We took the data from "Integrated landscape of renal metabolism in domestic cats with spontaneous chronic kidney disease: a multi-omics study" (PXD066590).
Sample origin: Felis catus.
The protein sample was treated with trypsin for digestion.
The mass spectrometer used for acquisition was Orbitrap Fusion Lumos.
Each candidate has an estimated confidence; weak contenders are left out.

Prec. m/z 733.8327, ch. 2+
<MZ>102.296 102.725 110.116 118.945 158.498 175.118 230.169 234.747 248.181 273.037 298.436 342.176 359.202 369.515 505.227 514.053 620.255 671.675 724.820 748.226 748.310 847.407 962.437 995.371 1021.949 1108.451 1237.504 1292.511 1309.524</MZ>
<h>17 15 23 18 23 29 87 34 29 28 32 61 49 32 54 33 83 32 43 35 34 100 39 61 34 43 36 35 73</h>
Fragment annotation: 175.118 y_1 | 359.202 y_3 | 847.407 y_7 | 962.437 y_8 | 505.227 b_2 | 620.255 b_3 | 748.310 b_4 | 995.371 b_6 | 1108.451 b_7 | 342.176 y_3-NH3 | 724.820 precursor-H2O++ | 230.169 whole tag
Likeliest peptide: [TMT6plex]-C[Carbamidomethyl]DDQSC[Carbamidomethyl]IPSR - firm
Modifications: a TMT 6/10/11-plex tag on the N-terminus, carbamidomethylation on C1 and carbamidomethylation on C6 | Calculated monoisotopic mass: 1465.6493 Da | Bond coverage: 6 of 9 | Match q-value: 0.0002 | Protein match: EGF-like domain-containing protein (LRP2, A0ABI8A380) | Location: 3764-3773 | Observed mass: 1465.651 Da